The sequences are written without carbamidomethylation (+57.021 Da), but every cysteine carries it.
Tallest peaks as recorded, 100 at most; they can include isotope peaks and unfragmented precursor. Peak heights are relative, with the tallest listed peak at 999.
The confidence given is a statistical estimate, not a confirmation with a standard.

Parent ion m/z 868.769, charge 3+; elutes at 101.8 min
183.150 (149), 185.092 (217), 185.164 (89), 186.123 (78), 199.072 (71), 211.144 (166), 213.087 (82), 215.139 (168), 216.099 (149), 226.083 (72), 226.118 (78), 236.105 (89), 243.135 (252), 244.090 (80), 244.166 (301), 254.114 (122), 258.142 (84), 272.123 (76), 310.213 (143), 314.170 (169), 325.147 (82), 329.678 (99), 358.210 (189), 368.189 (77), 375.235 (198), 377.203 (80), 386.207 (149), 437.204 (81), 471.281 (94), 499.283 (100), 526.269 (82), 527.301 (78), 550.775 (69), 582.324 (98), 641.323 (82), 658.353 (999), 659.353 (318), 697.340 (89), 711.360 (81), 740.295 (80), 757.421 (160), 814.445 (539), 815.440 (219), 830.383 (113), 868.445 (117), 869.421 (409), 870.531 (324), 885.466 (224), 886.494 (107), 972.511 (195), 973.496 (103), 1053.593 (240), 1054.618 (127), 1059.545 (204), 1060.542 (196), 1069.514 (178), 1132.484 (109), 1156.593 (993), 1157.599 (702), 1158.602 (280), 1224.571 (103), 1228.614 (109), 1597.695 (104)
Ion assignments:
y3 375.24
y6 658.35
y6 2+ 329.68
y7 757.42
y8 814.45
y9 885.47
y10 972.51
y11 1059.55
y12 1156.59
b3 216.10
b5 386.21
b6 499.28
y3-NH3 358.21
y6-NH3 641.32
b5-H2O 368.19
b7-H2O 582.32
int. PS 185.09
int. LT 215.14
int. PSS-H2O 254.11
int. PSS 272.12
y6 isotope 659.35
y11 isotope 1060.54
y12 isotope 1157.60
y12 2nd isotope 1158.60
Potential peptides:
#1 AGSGLLTFADTTQNAPSSAGVPADVTR [90%]
PTMs: none; Calculated monoisotopic mass: 2603.2827 Da; Share of listed intensity explained: 56%; Bonds covered: 11 of 26; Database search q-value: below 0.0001; Protein: Glutamate-1-semialdehyde 2,1-aminomutase (hemL, Q1LQM3); Residues: 153-179

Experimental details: In terms of species, the sample is from Cupriavidus metallidurans CH34. Cupriavidus metallidurans CH34 and its plasmid-free derivative AE104 were challenged with a toxic metal mix or starved of metals with EDTA and compared with untreated controls. Label-free bottom-up proteomics measured the proteome changes after 3 hours (1.5 cell duplications), in soluble and membrane fractions. Experimental condition: medium: Tris-buffered mineral salt medium with sodium gluconate. Protein cleavage by trypsin. Which instrument and fragmentation? Orbitrap Exploris 480 and HCD.